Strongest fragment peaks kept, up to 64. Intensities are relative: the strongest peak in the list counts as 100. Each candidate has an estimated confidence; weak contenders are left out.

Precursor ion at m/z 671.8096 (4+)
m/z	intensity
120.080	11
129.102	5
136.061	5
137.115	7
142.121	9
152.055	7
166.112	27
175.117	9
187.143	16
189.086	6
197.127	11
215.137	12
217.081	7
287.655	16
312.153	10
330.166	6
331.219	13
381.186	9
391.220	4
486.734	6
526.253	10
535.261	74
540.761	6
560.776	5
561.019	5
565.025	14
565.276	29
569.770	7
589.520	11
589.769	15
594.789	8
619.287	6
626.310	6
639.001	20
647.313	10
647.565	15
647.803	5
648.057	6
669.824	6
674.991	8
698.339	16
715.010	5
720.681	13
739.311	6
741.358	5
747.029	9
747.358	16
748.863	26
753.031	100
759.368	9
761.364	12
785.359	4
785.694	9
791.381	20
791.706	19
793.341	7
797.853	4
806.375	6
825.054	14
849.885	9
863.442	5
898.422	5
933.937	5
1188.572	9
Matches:
  LTDPHRAPSDTGSLS(+79.97)PPWDQDRR [98%]
Monoisotopic mass: 2683.2140 Da; Bond coverage: 8 of 22; From protein: Melanoma inhibitory activity protein 2 (MIA2, Q96PC5); Residues: 1190-1212; Taxon: Homo sapiens; Measured neutral mass: 2683.209 Da; Order taken from the database: L1-T2, P4-D10, T11-S15, P17-D19, Q20-D21
Annotation:
120.080	11	n/a
129.102	5	n/a
136.061	5	n/a
137.115	7	n/a
142.121	9	n/a
152.055	7	n/a
166.112	27	y2^2+
175.117	9	y1
187.143	16	a2
189.086	6	internal-TD-CO
197.127	11	b2-H2O
215.137	12	b2
217.081	7	internal-TD
287.655	16	y4^2+
312.153	10	b3-H2O
330.166	6	b3
331.219	13	y2
381.186	9	internal-PPW
391.220	4	internal-PHR
486.734	6	y7^2+
526.253	10	y8-H2O^2+
535.261	74	y8^2+
540.761	6	n/a
560.776	5	n/a
561.019	5	n/a
565.025	14	n/a
565.276	29	n/a
569.770	7	y9-H3PO4^2+
589.520	11	y20^4+
589.769	15	y20^4+ 13C
594.789	8	n/a
619.287	6	n/a
626.310	6	y10-H3PO4^2+
639.001	20	n/a
647.313	10	precursor-H3PO4^4+
647.565	15	precursor-H3PO4^4+ 13C
647.803	5	n/a
648.057	6	n/a
669.824	6	y11-H3PO4^2+
674.991	8	n/a
698.339	16	y12-H3PO4^2+
715.010	5	n/a
720.681	13	n/a
739.311	6	internal-PPWDQD
741.358	5	n/a
747.029	9	n/a
747.358	16	n/a
748.863	26	y13-H3PO4^2+
753.031	100	n/a
759.368	9	b15-H3PO4^2+
761.364	12	n/a
785.359	4	n/a
785.694	9	y20^3+
791.381	20	n/a
791.706	19	n/a
793.341	7	n/a
797.853	4	y13^2+
806.375	6	y14-H3PO4^2+
825.054	14	n/a
849.885	9	y15-H3PO4^2+
863.442	5	n/a
898.422	5	y16-H3PO4^2+
933.937	5	y17-H3PO4^2+
1188.572	9	n/a

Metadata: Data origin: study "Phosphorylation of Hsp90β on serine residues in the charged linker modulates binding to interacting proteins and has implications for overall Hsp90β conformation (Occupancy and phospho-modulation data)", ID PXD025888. The sample originates from Homo sapiens. Data were collected on Orbitrap Fusion.